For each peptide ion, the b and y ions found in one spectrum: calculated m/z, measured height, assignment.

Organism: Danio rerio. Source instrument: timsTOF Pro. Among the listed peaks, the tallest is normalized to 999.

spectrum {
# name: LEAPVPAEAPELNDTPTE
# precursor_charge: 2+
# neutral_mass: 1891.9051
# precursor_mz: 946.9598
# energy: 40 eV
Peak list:
(243.134,223) "b2"
(314.171,383) "b3"
(346.161,924) "y3"
(411.224,765) "b4"
(447.209,648) "y4"
(510.292,999) "b5"
(562.235,202) "y5"
(607.345,298) "b6"
(676.278,393) "y6"
(678.382,117) "b7"
(789.362,96) "y7"
(807.425,393) "b8"
(878.462,266) "b9"
(918.405,106) "y8"
(975.515,117) "b10"
(1015.458,425) "y9"
(1086.495,393) "y10"
(1215.538,96) "y11"
(1217.641,266) "b12"
(1383.627,106) "y13"
(1547.759,223) "b15"
}

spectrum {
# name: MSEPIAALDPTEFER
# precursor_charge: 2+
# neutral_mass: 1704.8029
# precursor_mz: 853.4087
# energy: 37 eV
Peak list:
(304.162,246) "y2"
(348.122,480) "b3"
(445.175,350) "b4"
(451.230,117) "y3"
(558.259,649) "b5"
(580.273,234) "y4"
(629.296,700) "b6"
(681.320,999) "y5"
(700.333,272) "b7"
(778.373,623) "y6"
(813.417,143) "b8"
(893.400,117) "y7"
(928.444,376) "b9"
(1006.484,661) "y8"
(1077.521,597) "y9"
(1148.558,169) "y10"
(1261.642,117) "y11"
(1358.695,480) "y12"
}

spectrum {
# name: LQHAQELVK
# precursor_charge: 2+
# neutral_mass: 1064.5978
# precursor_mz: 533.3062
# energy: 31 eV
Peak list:
(242.150,188) "b2"
(246.181,213) "y2"
(359.265,360) "y3"
(379.209,201) "b3"
(450.246,393) "b4"
(488.308,254) "y4"
(578.305,270) "b5"
(616.366,581) "y5"
(687.404,569) "y6"
(707.347,999) "b6"
(820.431,229) "b7"
(824.462,913) "y7"
(919.500,90) "b8"
(952.521,90) "y8"
}

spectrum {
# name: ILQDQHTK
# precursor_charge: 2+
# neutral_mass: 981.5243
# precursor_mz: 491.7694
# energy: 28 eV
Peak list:
(227.175,146) "b2"
(248.160,207) "y2"
(355.234,335) "b3"
(385.219,269) "y3"
(470.261,118) "b4"
(513.278,212) "y4"
(628.305,452) "y5"
(735.378,137) "b6"
(756.363,999) "y6"
(836.426,118) "b7"
(869.448,429) "y7"
}